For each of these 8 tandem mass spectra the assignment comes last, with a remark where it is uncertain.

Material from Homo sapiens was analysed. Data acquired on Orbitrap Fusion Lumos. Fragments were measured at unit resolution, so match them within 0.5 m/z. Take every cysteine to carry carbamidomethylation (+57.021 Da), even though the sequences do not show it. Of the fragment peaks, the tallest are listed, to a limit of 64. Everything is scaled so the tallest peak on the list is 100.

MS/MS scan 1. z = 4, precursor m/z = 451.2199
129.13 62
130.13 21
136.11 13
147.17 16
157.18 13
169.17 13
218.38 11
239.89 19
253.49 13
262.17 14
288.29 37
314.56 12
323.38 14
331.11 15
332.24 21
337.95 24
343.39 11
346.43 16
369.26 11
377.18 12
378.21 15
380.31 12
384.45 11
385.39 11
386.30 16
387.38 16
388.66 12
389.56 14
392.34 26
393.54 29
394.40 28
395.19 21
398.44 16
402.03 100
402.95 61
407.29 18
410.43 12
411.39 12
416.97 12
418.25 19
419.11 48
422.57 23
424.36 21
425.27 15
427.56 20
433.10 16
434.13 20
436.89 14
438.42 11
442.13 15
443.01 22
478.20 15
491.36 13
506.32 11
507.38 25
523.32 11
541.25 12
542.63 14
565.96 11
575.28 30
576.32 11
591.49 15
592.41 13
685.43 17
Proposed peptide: KTHSS[+79.9663]PALSQGHVTGSK
Estimated confidence: about even
Next best: KTHS[+79.9663]SPALSQGHVTGSK, less likely; KT[+79.9663]HSSPALSQGHVTGSK, less likely
The peaks do not settle the modification site.
Protein's organism: Homo sapiens
Explained peaks under the best match: 147.17: y1+; 491.36: y5+; 685.43: y7+; 407.29: y8++; 507.38: y10++; 591.49: y12++; 129.13: y1-H2O+; 523.32: b5-H3PO4+; 346.43: b7-H3PO4++; 392.34: y4+ or b11+++

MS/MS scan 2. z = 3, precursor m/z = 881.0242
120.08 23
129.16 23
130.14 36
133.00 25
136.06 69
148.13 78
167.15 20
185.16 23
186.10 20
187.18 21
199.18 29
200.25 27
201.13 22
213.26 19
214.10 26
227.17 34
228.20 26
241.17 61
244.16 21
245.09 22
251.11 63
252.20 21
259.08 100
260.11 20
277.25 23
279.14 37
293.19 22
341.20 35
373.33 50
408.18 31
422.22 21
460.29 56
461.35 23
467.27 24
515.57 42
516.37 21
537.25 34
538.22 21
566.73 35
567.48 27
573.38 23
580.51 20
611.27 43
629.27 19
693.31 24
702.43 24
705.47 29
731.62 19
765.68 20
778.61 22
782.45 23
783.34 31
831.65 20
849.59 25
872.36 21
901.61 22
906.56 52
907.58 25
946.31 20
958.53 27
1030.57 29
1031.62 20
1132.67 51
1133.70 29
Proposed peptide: unassigned

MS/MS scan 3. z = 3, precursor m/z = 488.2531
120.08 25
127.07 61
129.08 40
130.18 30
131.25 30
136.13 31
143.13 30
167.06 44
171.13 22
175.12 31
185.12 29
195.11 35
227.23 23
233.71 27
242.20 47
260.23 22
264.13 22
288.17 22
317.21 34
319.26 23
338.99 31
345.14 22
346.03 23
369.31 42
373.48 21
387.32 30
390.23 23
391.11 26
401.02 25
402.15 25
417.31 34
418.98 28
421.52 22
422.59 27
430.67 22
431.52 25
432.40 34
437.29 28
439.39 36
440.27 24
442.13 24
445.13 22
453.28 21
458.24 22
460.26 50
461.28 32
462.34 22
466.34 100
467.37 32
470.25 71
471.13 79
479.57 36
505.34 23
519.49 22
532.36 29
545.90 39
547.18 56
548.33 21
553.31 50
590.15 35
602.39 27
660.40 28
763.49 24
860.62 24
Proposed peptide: LQPS[+79.9663]PPPLSPPPR
Estimated confidence: highly likely
Protein's organism: Homo sapiens
Explained peaks: 175.12: y1+; 369.31: y3+; 185.12: y3++; 466.34: y4+; 233.71: y4++; 553.31: y5+; 763.49: y7+; 860.62: y8+; 479.57: y9++; 242.20: b2+; 505.34: b5-H3PO4+; 390.23: b7-H2O++; 602.39: b6-H3PO4+ or y11-H2O++; 467.37: y4+ M+1

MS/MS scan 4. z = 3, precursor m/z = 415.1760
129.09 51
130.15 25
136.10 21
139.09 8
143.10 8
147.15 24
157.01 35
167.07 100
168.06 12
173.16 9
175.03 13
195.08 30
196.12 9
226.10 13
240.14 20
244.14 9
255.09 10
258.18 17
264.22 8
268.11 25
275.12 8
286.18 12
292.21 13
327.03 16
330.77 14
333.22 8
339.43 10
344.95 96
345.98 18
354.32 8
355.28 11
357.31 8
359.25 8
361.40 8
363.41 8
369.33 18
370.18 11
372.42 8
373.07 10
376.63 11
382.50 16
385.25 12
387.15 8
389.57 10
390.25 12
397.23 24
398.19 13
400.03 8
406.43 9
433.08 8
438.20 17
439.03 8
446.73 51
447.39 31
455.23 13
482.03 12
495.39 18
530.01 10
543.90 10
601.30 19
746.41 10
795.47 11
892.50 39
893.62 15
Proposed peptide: SS[+79.9663]PPGHYYQK
Estimated confidence: highly likely
Next best: S[+79.9663]SPPGHYYQK, less likely
The peaks do not settle the modification site.
Protein's organism: Homo sapiens
Explained peaks under the best match: 147.15: y1+; 275.12: y2+; 438.20: y3+; 601.30: y4+; 795.47: y6+; 892.50: y7+; 446.73: y7++; 495.39: y8++; 330.77: y8+++; 255.09: b2+; 129.09: y1-H2O+; 258.18: y2-NH3+; 530.01: y9-H3PO4++; 157.01: b2-H3PO4+; 136.10: Y immonium; 893.62: y7+ M+1

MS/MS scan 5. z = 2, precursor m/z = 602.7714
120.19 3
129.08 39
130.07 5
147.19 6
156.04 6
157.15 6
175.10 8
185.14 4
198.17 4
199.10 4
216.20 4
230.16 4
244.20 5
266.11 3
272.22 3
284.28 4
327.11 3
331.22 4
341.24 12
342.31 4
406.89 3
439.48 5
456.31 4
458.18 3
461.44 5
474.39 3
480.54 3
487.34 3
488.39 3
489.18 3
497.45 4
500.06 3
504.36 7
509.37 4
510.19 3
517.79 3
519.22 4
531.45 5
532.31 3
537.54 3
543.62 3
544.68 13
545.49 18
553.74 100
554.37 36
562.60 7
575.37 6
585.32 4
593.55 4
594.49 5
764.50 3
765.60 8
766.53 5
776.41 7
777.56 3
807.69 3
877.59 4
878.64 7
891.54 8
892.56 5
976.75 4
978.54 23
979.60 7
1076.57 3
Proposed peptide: KSDSNAS[+79.9663]FLR
Estimated confidence: highly likely
Next best: KSDS[+79.9663]NASFLR, less likely
The peaks do not settle the modification site.
Protein's organism: Homo sapiens
Explained peaks under the best match: 175.10: y1+; 1076.57: y9+; 216.20: b2+; 331.22: b3+; 504.36: y4-H3PO4+; 575.37: y5-H3PO4+; 776.41: y7-H3PO4+; 891.54: y8-H3PO4+; 978.54: y9-H3PO4+; 198.17: b2-H2O+; 199.10: b2-NH3+; 553.74: p-H3PO4++; 120.19: F immonium; 777.56: y7-H3PO4+ M+1; 892.56: y8-H3PO4+ M+1; 979.60: y9-H3PO4+ M+1

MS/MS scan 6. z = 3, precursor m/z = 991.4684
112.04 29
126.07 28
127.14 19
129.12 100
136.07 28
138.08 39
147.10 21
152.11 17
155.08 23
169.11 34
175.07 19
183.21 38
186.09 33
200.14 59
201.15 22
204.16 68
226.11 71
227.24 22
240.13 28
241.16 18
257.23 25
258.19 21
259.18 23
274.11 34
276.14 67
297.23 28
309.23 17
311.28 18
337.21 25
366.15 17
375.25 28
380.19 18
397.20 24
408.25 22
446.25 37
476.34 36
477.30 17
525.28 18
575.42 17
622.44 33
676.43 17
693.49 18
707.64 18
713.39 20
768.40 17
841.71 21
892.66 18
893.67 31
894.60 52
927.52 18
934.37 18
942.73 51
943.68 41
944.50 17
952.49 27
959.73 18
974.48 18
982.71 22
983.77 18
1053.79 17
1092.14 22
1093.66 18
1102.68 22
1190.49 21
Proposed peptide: unidentified

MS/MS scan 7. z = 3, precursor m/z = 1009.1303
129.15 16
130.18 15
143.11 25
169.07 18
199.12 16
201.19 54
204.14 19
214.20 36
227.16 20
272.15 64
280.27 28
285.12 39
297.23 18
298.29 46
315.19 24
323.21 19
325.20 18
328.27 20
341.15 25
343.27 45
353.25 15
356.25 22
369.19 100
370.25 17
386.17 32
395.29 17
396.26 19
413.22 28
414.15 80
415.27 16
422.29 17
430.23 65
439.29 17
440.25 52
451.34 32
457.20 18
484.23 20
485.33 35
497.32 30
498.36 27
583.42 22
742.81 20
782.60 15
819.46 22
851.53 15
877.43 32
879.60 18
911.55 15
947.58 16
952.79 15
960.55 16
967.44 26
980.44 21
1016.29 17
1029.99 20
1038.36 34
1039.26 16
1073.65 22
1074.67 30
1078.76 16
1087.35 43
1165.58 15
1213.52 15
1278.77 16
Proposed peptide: none found

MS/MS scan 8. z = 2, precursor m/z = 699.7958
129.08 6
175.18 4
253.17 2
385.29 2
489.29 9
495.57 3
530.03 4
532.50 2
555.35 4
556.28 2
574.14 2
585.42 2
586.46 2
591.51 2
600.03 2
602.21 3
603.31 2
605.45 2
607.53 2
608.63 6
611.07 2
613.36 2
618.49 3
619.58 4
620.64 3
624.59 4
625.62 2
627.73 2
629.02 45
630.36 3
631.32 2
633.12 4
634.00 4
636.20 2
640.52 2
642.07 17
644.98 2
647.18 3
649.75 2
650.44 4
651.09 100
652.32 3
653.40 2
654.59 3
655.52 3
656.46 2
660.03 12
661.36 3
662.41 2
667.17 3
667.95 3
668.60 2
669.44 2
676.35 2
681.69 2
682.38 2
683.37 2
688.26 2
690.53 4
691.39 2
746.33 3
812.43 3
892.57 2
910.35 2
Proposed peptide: IRDTS[+79.9663]QEPCGR
Estimated confidence: more likely than not
Next best: IRDT[+79.9663]SQEPCGR, less likely
The peaks do not settle the modification site.
Protein's organism: Homo sapiens
Explained peaks under the best match: 175.18: y1+; 489.29: y4+; 746.33: y6+; 385.29: b3+; 910.35: b7+; 253.17: b2-NH3+; 555.35: b5-H3PO4+; 636.20: b5-NH3+; 683.37: b6-H3PO4+; 812.43: b7-H3PO4+; 651.09: p-H3PO4++; 556.28: b5-H3PO4+ M+1